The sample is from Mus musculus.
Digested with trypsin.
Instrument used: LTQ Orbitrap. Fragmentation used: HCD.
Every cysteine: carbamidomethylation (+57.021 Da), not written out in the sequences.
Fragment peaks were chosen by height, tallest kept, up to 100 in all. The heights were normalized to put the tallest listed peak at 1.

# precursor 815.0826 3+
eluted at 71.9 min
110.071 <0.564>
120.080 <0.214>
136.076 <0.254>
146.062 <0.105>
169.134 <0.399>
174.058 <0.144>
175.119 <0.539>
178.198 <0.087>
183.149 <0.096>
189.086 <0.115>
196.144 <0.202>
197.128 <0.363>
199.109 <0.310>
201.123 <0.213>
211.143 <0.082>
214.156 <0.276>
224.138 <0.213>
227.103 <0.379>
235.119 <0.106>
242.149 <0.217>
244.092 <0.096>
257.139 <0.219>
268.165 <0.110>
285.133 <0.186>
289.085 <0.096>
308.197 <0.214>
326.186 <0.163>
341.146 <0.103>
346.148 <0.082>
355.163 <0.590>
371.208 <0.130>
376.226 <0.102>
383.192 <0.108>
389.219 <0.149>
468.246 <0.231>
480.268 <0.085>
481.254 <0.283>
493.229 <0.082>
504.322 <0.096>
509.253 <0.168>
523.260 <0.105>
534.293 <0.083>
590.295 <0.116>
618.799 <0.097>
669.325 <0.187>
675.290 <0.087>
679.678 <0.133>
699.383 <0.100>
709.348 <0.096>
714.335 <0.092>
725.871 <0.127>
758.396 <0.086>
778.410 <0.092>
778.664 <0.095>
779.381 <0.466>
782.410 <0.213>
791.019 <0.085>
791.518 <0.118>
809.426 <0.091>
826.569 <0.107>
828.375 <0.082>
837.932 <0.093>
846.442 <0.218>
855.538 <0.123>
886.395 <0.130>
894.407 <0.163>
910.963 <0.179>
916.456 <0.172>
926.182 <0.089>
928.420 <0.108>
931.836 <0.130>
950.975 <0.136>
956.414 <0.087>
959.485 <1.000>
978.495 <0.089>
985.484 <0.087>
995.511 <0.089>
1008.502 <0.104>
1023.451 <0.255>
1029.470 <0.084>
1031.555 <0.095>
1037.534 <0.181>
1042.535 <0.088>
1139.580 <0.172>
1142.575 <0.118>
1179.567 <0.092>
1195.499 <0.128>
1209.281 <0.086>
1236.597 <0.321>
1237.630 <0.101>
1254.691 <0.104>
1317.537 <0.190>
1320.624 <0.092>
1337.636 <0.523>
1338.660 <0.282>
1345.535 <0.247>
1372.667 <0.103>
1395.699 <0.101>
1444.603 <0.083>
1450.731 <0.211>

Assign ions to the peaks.
ion	m/z
y1	175.119
y4	523.260
y7	779.381
y8	894.407
y9	1023.451
y10	1179.567
y10++	590.295
y11	1236.597
y11++	618.799
y12	1337.636
y12++	669.325
y13	1450.731
y13++	725.871
y14++	782.410
y15++	846.442
y16++	910.963
y17++	959.485
b2	242.149
b3	389.219
y12-NH3	1320.624
y15-NH3++	837.932
y17-NH3++	950.975
b2-H2O	224.138
b3-H2O	371.208
b4-NH3	509.253
a2	214.156
internal PE-CO	199.109
internal PE	227.103
internal HP	235.119
internal FH-CO	257.139
internal FH	285.133
internal PEQ	355.163
internal PEQL	468.246
imm H	110.071
imm F	120.080
imm Y	136.076

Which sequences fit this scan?
QLFHPEQLITGK(me2)EDAANNYAR
Confidence: probable

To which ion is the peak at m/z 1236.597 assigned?
For m/z 1236.597, the assignment is y11: the last 11 residues (GKEDAANNYAR), charge 1+.

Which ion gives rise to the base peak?
Assignment for m/z 959.485: y17++, i.e. the last 17 residues (PEQLITGKEDAANNYAR), charge 2+.